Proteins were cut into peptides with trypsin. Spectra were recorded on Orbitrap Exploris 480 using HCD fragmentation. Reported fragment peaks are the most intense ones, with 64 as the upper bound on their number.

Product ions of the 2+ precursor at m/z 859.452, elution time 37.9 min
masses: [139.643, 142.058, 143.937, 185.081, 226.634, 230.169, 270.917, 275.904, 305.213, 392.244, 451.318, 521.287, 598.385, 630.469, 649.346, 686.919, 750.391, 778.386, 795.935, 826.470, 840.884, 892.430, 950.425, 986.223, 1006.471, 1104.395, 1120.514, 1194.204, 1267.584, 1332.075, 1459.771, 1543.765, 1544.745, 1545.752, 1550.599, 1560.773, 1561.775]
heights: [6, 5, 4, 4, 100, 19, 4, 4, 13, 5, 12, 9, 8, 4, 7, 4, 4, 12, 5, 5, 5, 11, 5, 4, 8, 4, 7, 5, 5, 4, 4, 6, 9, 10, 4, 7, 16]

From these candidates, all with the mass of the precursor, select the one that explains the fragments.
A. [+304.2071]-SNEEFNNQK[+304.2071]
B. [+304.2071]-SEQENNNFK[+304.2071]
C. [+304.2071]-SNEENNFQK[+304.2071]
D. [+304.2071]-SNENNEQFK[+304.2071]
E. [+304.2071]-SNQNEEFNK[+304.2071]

[+304.2071]-SEQENNNFK[+304.2071], candidate B. Ion matches (b and y): 3 for A, 11 for B, 3 for C, 5 for D and 4 for E.

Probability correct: 0.99
Peak identities: y1 451.318, y2 598.385, y4 826.470, b1 392.244, b2 521.287, b3 649.346, b4 778.386, b5 892.430, b6 1006.471, b7 1120.514, b8 1267.584, a4 750.391, cleaved tag 305.213